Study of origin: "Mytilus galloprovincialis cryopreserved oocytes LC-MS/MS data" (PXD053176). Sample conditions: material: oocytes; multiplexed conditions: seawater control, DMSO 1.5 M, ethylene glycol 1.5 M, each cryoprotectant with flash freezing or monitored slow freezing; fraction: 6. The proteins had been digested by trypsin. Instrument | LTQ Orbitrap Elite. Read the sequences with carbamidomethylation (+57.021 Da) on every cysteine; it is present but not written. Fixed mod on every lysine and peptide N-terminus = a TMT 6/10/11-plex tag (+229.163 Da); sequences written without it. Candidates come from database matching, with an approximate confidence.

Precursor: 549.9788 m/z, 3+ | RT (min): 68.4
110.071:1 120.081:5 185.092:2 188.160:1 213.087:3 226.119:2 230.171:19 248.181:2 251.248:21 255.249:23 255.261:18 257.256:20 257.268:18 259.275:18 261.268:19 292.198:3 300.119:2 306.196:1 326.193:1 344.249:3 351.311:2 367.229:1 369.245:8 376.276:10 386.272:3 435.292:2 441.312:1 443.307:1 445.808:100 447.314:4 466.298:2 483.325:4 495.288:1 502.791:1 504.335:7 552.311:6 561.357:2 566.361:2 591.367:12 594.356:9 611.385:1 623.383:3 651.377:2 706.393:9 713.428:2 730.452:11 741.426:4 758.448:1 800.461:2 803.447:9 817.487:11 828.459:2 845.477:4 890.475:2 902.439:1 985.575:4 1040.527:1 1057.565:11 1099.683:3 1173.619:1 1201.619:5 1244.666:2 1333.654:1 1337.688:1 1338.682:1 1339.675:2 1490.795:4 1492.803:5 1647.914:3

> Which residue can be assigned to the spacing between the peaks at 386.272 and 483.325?
The match is proline (P): gap 97.053, residue mass 97.053.

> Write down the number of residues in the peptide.
Residues: 11.

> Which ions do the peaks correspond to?
376.276 [y1], 447.314 [y2], 504.335 [y3], 591.367 [y4], 706.393 [y5], 803.447 [y6], 890.475 [y7], 386.272 [b1], 483.325 [b2], 611.385 [b3], 306.196 [b3 2+], 758.448 [b4], 845.477 [b5], 1057.565 [b7], 1201.619 [b9], 466.298 [b2-NH3], 594.356 [b3-NH3], 741.426 [b4-NH3], 828.459 [b5-NH3], 730.452 [a4], 817.487 [a5], 1173.619 [a9], 1647.914 [precursor], 300.119 [int(SPD)], 120.081 [immonium F], 230.171 [intact tag]

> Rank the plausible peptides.
RPQFSPDSGAK
Confidence: confident, 99%
Alternatives: none found

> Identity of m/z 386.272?
The peak at m/z 386.272 belongs to b1, i.e. the first residue (R), charge 1+.